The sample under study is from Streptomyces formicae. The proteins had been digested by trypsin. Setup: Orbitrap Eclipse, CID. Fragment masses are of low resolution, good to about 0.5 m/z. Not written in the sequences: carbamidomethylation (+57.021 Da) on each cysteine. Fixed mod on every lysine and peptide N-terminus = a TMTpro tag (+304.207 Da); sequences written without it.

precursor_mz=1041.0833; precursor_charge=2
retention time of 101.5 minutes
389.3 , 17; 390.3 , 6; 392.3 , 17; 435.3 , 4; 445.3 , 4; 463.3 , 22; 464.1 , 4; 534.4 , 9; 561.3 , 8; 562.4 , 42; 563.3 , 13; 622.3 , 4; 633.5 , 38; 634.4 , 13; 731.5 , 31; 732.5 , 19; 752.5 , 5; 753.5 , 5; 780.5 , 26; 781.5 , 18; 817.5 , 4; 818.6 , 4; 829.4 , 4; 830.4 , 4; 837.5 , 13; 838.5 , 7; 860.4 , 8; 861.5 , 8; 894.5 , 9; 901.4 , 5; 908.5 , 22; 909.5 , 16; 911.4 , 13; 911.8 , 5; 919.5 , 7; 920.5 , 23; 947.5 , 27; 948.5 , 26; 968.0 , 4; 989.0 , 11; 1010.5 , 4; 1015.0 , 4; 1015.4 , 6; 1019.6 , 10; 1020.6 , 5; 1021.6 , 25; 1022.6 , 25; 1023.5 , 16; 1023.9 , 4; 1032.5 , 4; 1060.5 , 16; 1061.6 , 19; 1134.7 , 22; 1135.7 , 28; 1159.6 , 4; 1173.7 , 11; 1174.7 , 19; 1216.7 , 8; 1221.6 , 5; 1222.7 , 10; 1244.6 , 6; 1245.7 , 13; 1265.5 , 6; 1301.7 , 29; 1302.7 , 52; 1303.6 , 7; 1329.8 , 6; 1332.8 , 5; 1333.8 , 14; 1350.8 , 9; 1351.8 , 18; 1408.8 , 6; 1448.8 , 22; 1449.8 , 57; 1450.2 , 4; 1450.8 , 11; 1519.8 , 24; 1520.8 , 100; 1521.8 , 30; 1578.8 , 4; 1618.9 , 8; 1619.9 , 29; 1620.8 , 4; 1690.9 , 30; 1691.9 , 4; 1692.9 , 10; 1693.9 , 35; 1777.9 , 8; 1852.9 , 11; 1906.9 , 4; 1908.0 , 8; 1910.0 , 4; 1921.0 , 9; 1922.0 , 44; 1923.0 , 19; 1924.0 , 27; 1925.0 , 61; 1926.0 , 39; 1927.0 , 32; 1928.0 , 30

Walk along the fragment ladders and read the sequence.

Taking the precursor at m/z 1041.0833 with its charge of 2+, we get a neutral mass of 2080.152 Da.

y series | from C-terminus | start H2O + H+ (19.018):
y(n) 389.3: +370.3 = a gap (residues unknown)
y(n) 561.3: +172.0 = tentatively A + T, or D + G, order unknown
y(n) 731.5: +170.2 = tentatively A + V, or G + L/I, order unknown
y(n) 860.4: +128.9 = E
y(n) 947.5: +87.1 = S
y(n) 1060.5: +113.0 = L/I
y(n) 1173.7: +113.2 = L/I
y(n) 1244.6: +70.9 = A
y(n) 1301.7: +57.1 = G
y(n) 1448.8: +147.1 = F
y(n) 1519.8: +71.0 = A
y(n) 1618.9: +99.1 = V
Difference between MH+ and the last y ion: 462.3 = tentatively A + S, or G + T, after taking off the terminal +304.21, order unknown

b fragments, read from the N-terminus, starting with one proton (1.007):
b1 392.3: +391.3 = S with the terminal +304.21
b2 463.3: +71.0 = A
b3 562.4: +99.1 = V
b4 633.5: +71.1 = A
b5 780.5: +147.0 = F
b6 837.5: +57.0 = G
b7 908.5: +71.0 = A
b8 1021.6: +113.1 = L/I
b9 1134.7: +113.1 = L/I
b10 1221.6: +86.9 = S
b11 1350.8: +129.2 = E
b13 1520.8: +170.0 = tentatively A + V, or G + L/I, order unknown
b15 1692.9: +172.1 = tentatively A + T, or D + G, order unknown
b17 1906.9: +214.0 = tentatively D + V, or L/I + T, order unknown
From the final b ion to the full peptide (MH+, water subtracted): 156.2 = R

That gives SAVAFGALLSE(170.0 Da)(172.1 Da)(214.0 Da)R; these steps do not settle the rest. L is written for L/I.

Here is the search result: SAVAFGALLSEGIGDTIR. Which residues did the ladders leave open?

- GI: calculated 170.106, observed 170.0
- GD: calculated 172.048, observed 172.1
- TI: calculated 214.132, observed 214.0
Total: 2080.149 Da calculated, 2080.152 Da from the precursor.

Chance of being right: 99%
Marked peaks: y3 (389.3), y3 M+1 (390.3), b1 (392.3), a2 (435.3), b2-H2O (445.3), b2 (463.3), b2 M+1 (464.1), a3 (534.4), y5 (561.3), b3 (562.4), b3 M+1 (563.3), b4 (633.5), b4 M+1 (634.4), y7 (731.5), y7 M+1 (732.5), a5 (752.5), b5 (780.5), b6 (837.5), b6 M+1 (838.5), y8 (860.4), b7 (908.5), b7 M+1 (909.5), y9 (947.5), b8 (1021.6), y10 (1060.5), b9 (1134.7), y11 (1173.7), b10 (1221.6), y12 (1244.6), y13 (1301.7), b11-H2O (1332.8), b11 (1350.8), y14 (1448.8), y15 (1519.8), b13 (1520.8), b13 M+1 (1521.8), y16 (1618.9), b15 (1692.9), b17 (1906.9)